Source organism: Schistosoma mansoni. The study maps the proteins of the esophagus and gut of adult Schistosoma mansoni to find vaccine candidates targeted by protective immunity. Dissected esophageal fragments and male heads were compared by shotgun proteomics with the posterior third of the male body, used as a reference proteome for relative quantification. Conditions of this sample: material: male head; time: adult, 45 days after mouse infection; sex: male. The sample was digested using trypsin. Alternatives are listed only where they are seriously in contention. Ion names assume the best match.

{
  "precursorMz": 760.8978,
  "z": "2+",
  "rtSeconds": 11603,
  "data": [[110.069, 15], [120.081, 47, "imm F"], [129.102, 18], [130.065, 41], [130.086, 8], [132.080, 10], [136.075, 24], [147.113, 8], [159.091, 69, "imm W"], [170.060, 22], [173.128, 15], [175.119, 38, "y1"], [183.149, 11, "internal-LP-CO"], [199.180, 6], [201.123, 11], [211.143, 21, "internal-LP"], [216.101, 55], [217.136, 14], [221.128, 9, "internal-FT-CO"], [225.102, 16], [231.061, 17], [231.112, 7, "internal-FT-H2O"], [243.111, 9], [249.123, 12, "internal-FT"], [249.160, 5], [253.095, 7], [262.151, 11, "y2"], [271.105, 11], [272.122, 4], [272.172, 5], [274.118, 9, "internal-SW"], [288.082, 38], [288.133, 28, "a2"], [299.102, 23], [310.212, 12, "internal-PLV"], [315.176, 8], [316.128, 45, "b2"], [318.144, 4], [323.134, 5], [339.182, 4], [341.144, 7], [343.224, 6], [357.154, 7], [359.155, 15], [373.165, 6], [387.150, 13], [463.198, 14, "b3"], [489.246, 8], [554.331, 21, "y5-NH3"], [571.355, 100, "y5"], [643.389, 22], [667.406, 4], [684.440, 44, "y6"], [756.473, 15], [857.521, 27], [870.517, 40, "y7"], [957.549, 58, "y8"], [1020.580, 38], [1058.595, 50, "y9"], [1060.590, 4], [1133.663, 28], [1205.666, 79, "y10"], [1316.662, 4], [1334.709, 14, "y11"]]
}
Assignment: WEFTSWLPLVSR
How sure: high
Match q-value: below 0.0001; Protein match: ANK_REP_REGION domain-containing protein (A0A3Q0KJ74); Species: Schistosoma mansoni